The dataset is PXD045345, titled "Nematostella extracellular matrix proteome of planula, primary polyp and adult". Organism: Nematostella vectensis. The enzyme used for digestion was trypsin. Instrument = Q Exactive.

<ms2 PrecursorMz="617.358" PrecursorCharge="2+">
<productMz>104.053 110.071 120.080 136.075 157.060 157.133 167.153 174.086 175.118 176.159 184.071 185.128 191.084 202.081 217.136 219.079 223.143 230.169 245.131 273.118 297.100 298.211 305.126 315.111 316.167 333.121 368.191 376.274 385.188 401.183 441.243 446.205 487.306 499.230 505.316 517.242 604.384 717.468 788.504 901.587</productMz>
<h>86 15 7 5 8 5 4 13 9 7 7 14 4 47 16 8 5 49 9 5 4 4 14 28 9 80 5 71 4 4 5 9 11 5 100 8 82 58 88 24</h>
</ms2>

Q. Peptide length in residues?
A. Length: 9 residues.

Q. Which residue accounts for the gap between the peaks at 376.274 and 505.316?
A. It works out to 129.042, which fits glutamate (E) (residue mass 129.043).

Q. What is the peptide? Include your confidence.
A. NSMIALVEK(tmt) (prob. 99%)

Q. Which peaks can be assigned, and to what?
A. 505.32: y2 | 788.50: y5 | 104.05: immonium M | 604.38: y3 | 333.12: b3 | 376.27: y1 | 717.47: y4 | 230.17: tag ion | 202.08: b2 | 315.11: b3-H2O | 901.59: y6 | 217.14: int. MI-CO | 185.13: int. IA | 305.13: a3 | 174.09: a2 | 487.31: y2-H2O | 446.21: b4 | 316.17: int. MIA | 245.13: int. MI | 219.08: int. SM | 517.24: b5 | 184.07: b2-H2O | 499.23: b5-H2O | 157.13: int. IA-CO | 298.21: int. IAL | 191.08: int. SM-CO

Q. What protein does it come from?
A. Uncharacterized protein (NEMVEDRAFT_v1g91061, A7RRW9), residues 573 to 581.